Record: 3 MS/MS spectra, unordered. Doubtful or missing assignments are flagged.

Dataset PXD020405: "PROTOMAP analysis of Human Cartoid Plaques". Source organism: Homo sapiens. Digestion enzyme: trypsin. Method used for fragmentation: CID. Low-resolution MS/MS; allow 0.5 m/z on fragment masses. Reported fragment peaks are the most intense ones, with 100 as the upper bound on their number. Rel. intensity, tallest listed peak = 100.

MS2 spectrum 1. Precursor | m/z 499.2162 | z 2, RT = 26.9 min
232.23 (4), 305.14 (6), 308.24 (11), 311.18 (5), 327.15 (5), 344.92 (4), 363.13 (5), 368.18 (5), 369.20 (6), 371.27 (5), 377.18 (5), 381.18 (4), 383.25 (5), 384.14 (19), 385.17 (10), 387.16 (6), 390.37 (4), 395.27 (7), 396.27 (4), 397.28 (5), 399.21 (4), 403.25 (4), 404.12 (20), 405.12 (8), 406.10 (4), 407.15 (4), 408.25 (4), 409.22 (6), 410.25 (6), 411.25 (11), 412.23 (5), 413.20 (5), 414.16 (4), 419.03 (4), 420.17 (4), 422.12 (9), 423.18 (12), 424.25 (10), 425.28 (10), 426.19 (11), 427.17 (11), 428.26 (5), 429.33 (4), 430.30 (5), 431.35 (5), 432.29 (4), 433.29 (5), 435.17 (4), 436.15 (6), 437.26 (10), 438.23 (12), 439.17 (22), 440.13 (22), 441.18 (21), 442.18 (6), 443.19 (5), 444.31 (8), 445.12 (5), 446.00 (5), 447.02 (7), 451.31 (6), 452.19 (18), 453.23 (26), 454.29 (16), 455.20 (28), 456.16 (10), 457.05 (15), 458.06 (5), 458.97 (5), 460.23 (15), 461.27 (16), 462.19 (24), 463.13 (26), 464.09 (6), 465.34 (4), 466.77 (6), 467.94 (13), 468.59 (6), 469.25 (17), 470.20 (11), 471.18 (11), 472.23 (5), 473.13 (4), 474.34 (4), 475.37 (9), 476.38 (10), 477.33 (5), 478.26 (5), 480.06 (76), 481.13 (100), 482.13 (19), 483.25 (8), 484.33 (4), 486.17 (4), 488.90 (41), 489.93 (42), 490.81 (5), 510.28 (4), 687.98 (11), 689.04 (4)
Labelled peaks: 308.24 is b2; 377.18 is b3-H2O
Peptide: M[Oxidation]C[Carbamidomethyl]SLPM[Oxidation]AR
Certainty: 0.90
Theoretical neutral mass: 996.4191 Da | Precursor error: -1.2 ppm | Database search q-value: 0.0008

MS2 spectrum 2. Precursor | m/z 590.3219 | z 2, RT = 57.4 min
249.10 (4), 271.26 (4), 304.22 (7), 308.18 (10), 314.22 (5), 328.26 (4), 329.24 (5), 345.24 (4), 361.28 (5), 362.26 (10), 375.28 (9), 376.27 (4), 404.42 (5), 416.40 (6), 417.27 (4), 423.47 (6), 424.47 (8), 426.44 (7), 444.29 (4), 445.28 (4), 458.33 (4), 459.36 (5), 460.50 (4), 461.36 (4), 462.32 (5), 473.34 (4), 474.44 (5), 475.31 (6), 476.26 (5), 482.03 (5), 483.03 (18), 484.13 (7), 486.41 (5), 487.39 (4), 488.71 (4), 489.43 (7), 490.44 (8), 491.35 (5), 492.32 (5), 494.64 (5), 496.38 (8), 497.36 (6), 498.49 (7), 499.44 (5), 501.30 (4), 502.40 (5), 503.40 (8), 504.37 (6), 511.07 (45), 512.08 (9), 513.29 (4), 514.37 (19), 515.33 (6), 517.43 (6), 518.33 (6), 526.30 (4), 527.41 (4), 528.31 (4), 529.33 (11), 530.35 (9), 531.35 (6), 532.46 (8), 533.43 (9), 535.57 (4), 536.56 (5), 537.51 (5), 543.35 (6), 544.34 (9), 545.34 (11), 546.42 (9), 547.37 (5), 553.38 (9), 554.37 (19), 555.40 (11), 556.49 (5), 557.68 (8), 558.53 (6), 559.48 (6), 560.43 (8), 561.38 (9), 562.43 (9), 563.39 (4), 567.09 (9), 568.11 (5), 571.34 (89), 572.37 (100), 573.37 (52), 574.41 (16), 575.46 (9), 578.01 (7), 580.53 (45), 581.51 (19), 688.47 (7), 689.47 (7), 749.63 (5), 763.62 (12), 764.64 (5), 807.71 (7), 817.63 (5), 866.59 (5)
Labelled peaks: -
Peptide: unidentified

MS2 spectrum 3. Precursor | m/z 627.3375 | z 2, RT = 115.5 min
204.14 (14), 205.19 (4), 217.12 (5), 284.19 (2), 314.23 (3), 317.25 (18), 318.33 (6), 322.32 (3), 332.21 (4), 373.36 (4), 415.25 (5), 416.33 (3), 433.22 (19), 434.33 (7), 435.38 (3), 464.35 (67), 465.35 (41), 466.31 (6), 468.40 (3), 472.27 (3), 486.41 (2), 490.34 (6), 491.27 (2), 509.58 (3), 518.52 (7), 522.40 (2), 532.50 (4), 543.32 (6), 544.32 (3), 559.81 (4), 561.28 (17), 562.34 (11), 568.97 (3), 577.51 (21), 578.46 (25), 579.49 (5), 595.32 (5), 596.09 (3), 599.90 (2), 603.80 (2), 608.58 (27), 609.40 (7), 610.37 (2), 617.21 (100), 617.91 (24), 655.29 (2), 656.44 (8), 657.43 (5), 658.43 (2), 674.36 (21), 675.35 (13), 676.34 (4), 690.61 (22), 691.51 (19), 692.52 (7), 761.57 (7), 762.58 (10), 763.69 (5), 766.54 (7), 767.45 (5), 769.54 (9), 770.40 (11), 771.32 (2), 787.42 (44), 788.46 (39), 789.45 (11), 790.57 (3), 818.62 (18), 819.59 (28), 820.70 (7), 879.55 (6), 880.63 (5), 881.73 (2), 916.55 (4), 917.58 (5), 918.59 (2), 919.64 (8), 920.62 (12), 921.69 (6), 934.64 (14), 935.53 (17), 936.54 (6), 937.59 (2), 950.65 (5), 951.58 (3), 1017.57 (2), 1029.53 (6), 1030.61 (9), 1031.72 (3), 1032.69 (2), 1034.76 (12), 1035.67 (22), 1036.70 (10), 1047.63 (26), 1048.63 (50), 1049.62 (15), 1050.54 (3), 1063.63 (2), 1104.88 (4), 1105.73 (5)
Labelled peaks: -
Peptide: unassigned